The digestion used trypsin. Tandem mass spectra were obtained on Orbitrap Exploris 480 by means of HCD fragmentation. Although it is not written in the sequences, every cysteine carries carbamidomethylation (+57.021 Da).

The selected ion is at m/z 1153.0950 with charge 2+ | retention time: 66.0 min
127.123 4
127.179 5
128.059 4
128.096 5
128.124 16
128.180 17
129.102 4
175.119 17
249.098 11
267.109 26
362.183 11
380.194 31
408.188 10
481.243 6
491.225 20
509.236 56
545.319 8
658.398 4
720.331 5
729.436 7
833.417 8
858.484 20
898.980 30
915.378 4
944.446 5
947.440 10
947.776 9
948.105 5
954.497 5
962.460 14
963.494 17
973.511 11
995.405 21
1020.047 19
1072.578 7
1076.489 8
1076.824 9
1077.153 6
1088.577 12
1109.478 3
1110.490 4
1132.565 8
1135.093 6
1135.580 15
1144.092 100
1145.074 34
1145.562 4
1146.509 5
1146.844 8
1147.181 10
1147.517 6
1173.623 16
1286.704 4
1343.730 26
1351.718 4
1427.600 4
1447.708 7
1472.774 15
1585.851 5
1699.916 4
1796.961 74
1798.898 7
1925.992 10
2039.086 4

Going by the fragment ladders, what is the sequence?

The neutral mass of the precursor (m/z 1153.0950, 2+) is 2304.175 Da.

The y series is read from the C-terminus and starts from water plus a proton (19.018):
y1 175.119: +156.101 = R
y(n) 545.319: +370.200 = residues left unassigned
y(n) 658.398: +113.079 = L/I
y(n) 729.436: +71.038 = A
y(n) 858.484: +129.048 = E
y(n) 973.511: +115.027 = D
y(n) 1072.578: +99.067 = V
y(n) 1173.623: +101.045 = T
y(n) 1286.704: +113.081 = L/I
y(n) 1343.730: +57.026 = G
y(n) 1472.774: +129.044 = E
y(n) 1585.851: +113.077 = L/I
y(n) 1796.961: +211.110 = a gap that fits N + P (order open)
y(n) 1925.992: +129.031 = E
y(n) 2039.086: +113.094 = L/I
From the last y ion up to MH+: 266.10 = a gap that fits E + H (order open)

b ladder (N-terminus first), start = proton (1.007):
b2 267.109: +266.102 = a gap that fits E + H (order open)
b3 380.194: +113.085 = L/I
b4 509.236: +129.042 = E
b6 720.331: +211.095 = a gap that fits N + P (order open)
b7 833.417: +113.086 = L/I
b8 962.460: +129.043 = E
b10 1132.565: +170.105 = a gap that fits A + V, or G + L/I (order open)
b(n) 1447.708: +315.143 = residues left unassigned

These steps get as far as [gap 266.102]LE[gap 211.095]LEGLTVDEAL[gap 370.200]R, leaving the gaps open. L is written for L/I.

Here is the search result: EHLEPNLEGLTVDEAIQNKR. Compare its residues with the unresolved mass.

266.102 Da is EH, whose residues add up to 266.102.
211.095 Da is PN, whose residues add up to 211.096.
370.200 Da is QNK, whose residues add up to 370.196.
Total: 2304.171 Da calculated, 2304.175 Da from the precursor.

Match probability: 0.99
Interpreted peaks: {"y1": 175.119, "b2-H2O": 249.098, "b2": 267.109, "b3-H2O": 362.183, "b3": 380.194, "a4": 481.243, "b4-H2O": 491.225, "b4": 509.236, "y4": 545.319, "y5": 658.398, "b6": 720.331, "y6": 729.436, "b7": 833.417, "y7": 858.484, "y16^2": 898.980, "b8-H2O": 944.446, "y17-H2O^2": 954.497, "b8": 962.460, "y17^2": 963.494, "y8": 973.511, "y18^2": 1020.047, "y9": 1072.578, "y19^2": 1088.577, "b10": 1132.565, "prec-H2O^2": 1144.092, "y10": 1173.623, "y11": 1286.704, "y12": 1343.730, "b13": 1447.708, "y13": 1472.774, "y14": 1585.851, "y15": 1699.916, "y16": 1796.961, "y17": 1925.992, "y18": 2039.086}